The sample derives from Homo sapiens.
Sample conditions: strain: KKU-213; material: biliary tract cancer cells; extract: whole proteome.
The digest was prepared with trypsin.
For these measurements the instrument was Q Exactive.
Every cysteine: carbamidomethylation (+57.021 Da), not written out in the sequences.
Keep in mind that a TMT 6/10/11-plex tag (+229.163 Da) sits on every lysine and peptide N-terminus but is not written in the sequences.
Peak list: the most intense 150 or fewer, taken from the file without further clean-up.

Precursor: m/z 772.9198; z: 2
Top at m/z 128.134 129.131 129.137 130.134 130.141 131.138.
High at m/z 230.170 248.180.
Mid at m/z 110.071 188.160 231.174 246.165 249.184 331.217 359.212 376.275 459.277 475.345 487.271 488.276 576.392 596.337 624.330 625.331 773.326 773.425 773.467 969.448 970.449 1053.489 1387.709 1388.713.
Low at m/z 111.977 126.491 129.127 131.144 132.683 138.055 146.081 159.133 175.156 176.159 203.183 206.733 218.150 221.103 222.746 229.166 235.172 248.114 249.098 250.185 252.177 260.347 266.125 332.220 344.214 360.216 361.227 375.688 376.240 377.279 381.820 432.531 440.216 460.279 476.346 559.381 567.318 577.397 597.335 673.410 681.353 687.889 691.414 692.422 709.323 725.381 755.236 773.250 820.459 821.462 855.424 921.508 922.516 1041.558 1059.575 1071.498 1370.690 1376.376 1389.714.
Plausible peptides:
- EQHTEDTVK [high, 99%]
Mods: only the fixed ones | Theoretical neutral mass: 1543.8248 Da | Matched intensity: 79% | Cleavages seen: 8 of 8 | Protein: Leucine-rich repeat flightless-interacting protein 1 (LRRFIP1, Q32MZ4) | Position in protein: 324-332 | Protein's organism: Homo sapiens | Measured neutral mass: 1543.825 Da
Fragment ions:
- 110.071: imm. H
- 128.134: reporter
- 129.127: reporter
- 129.131: reporter
- 129.137: reporter
- 130.134: reporter
- 130.141: reporter
- 131.138: reporter
- 131.144: reporter
- 230.170: tag ion
- 231.174: tag ion M+1
- 331.217: a1
- 332.220: a1 M+1
- 359.212: b1
- 360.216: b1 M+1
- 376.275: y1
- 377.279: y1 M+1
- 459.277: a2
- 460.279: a2 M+1
- 475.345: y2
- 476.346: y2 M+1
- 487.271: b2
- 488.276: b2 M+1
- 576.392: y3
- 577.397: y3 M+1
- 596.337: a3
- 597.335: a3 M+1
- 624.330: b3
- 625.331: b3 M+1
- 673.410: y4-H2O
- 691.414: y4
- 692.422: y4 M+1
- 725.381: b4
- 820.459: y5
- 821.462: y5 M+1
- 921.508: y6
- 922.516: y6 M+1
- 969.448: b6
- 970.449: b6 M+1